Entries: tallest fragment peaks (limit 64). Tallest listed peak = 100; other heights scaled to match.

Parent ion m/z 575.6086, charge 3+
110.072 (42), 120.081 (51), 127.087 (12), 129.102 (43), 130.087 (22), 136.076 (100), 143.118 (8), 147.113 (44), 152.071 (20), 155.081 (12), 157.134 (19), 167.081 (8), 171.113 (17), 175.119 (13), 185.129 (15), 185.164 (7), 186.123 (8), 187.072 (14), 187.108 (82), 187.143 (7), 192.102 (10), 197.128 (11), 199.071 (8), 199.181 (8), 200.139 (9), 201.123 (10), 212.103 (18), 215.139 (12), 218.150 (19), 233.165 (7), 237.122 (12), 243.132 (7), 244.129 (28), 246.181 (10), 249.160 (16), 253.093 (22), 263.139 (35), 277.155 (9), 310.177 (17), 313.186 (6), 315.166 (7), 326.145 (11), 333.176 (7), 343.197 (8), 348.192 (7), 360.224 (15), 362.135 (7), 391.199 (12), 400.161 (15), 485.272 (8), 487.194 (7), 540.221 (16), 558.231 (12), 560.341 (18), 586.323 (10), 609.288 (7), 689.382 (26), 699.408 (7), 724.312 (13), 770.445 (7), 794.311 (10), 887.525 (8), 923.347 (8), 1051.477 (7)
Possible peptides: no peptide assigned
Observed mass: 1723.804 Da

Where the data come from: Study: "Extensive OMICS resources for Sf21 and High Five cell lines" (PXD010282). Species listed for the study: Spodoptera frugiperda and Trichoplusia ni. Conditions of this sample: strain: Sf21; material: cells; extract: tryptic peptides, high pH reversed-phase prefractionated; method: MaxQuant Andromeda peak list, HCD FTMS. Digestion was done with trypsin. Peaks come from MaxQuant's processed lists, in which most multiply charged fragments are given as 1+.